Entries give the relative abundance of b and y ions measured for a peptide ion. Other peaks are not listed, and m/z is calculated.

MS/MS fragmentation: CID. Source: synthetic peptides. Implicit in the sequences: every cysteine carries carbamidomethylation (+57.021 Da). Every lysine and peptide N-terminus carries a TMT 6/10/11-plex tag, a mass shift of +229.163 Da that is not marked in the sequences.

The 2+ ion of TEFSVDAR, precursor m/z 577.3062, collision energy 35
175.119(20) <y1> | 246.156(579) <y2> | 331.218(10) <b1> | 460.251(50) <y4> | 547.283(30) <y5> |
607.329(20) <b3> | 694.352(60) <y6> | 793.429(30) <b5> | 823.394(10) <y7> | 908.456(999) <b6> |
979.493(30) <b7>

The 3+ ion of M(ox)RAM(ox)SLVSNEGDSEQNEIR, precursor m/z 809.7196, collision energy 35
288.203(10) <y2> | 626.323(10) <b9++> | 659.347(20) <y5> | 719.355(10) <b11++> | 776.868(80) <b12++> |
788.390(999) <y6> | 875.422(40) <y7> | 1047.470(20) <y9> | 1070.478(30) <b17++> | 1127.020(10) <b18++>

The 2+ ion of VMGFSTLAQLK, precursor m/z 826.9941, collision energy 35
329.239(549) <b1> | 376.276(689) <y1> | 460.279(430) <b2> | 489.360(569) <y2> | 517.301(320) <b3> |
617.418(490) <y3> | 662.878(40) <y10++> | 664.369(519) <b4> | 688.456(779) <y4> | 751.401(320) <b5> |
801.540(410) <y5> | 852.449(300) <b6> | 902.587(340) <y6> | 965.533(420) <b7> | 989.619(619) <y7> |
1036.570(509) <b8> | 1136.688(290) <y8> | 1164.628(539) <b9> | 1193.709(629) <y9> | 1277.713(390) <b10> |
1324.750(999) <y10>

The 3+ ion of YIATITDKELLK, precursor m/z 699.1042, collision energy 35
366.247(10) <y4++> | 376.276(150) <y1> | 393.234(180) <b1> | 489.360(110) <y2> | 506.318(140) <b2> |
544.876(999) <y5++> | 577.355(120) <b3> | 602.444(210) <y3> | 652.913(130) <y7++> | 678.402(110) <b4> |
682.913(50) <b8++> | 709.455(40) <y8++> | 731.486(70) <y4> | 747.434(310) <b9++> | 759.979(170) <y9++> |
791.486(70) <b5> | 795.498(340) <y10++> | 803.976(210) <b10++> | 852.040(390) <y11++> | 860.518(210) <b11++> |
892.534(50) <b6> | 1007.561(440) <b7> | 1088.744(30) <y5> | 1304.819(20) <y7>

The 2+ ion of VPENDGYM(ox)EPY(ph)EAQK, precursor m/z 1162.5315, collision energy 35
329.239(110) <b1> | 376.276(150) <y1> | 504.334(70) <y2> | 555.334(80) <b3> | 575.371(150) <y3> |
660.791(10) <y8++> | 669.377(60) <b4> | 704.414(70) <y4> | 770.833(30) <y10++> | 784.404(999) <b5> |
828.347(30) <y11++> | 841.425(60) <b6> | 885.368(50) <y12++> | 947.444(50) <y5> | 949.889(70) <y13++> |
998.416(649) <y14++> | 1004.489(150) <b7> | 1044.496(749) <y6> | 1151.524(50) <b8> | 1280.567(310) <b9> |
1320.574(100) <y8> | 1483.638(40) <y9> | 1540.659(749) <y10> | 1620.649(20) <b11> | 1655.686(50) <y11> |
1749.692(50) <b12> | 1769.729(70) <y12> | 1820.729(20) <b13> | 1898.772(60) <y13> | 1948.787(80) <b14> |
1995.824(360) <y14>